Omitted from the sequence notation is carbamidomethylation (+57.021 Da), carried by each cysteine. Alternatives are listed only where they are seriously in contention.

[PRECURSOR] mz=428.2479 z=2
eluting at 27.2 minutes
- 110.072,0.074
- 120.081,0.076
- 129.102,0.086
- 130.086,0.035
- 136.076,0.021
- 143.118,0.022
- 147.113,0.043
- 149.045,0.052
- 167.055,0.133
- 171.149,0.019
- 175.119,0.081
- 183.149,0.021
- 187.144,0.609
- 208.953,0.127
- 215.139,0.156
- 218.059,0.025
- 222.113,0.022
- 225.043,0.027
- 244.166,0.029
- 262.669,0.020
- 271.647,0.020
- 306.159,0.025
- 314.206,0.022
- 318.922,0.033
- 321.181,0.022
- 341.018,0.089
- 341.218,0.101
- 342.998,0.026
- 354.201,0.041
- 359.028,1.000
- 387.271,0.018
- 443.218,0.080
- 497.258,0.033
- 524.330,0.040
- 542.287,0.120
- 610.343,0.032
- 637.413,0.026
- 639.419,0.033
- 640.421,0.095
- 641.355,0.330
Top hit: TIVVHMR
Conf.: high
Modified residues: none
Calculated monoisotopic mass: 854.4796 Da
Explained intensity: 40%
Cleavages seen: 5 of 6
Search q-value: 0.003
Organism: Phaffia rhodozyma
Measured neutral mass: 854.481 Da
Termini: one end was not made by the enzyme
Residues the ladder does not order: T1-I2
Matched peaks: 175.119 (y_1); 306.159 (y_2); 443.218 (y_3); 542.287 (y_4); 271.647 (y_4^2); 641.355 (y_5); 321.181 (y_5^2); 215.139 (b_2); 314.206 (b_3); 187.144 (a_2); 110.072 (imm H)

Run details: Biological source: Phaffia rhodozyma. The sample: strain: CBS 6938; genotype: wild type; material: cells; time: 12 h culture; extract: K-ε-GG ubiquitin remnant peptide enrichment. enzyme=trypsin. Recorded with HCD fragmentation (instrument: Q Exactive HF-X).